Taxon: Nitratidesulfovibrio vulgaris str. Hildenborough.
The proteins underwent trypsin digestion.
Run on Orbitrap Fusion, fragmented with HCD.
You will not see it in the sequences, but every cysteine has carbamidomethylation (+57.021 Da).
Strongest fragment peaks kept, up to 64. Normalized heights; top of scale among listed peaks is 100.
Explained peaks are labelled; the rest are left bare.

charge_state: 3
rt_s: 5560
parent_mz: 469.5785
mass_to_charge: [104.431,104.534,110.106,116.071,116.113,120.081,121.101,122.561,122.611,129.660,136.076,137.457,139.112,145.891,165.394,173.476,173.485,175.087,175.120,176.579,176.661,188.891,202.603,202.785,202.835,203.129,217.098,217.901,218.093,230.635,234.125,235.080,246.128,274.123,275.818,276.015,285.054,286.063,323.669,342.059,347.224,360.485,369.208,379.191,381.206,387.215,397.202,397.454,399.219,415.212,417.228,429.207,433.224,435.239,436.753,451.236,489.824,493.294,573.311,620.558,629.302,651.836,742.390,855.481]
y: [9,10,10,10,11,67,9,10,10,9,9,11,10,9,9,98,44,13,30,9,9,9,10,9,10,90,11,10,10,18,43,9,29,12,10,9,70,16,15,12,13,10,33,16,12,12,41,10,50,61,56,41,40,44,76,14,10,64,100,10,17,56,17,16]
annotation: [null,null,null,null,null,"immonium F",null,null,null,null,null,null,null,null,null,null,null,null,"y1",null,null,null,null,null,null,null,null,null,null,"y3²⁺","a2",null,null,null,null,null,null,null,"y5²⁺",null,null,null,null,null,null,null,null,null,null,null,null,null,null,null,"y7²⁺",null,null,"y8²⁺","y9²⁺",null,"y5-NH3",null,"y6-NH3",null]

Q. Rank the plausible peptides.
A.
  NFCLLLADRER, probability 99%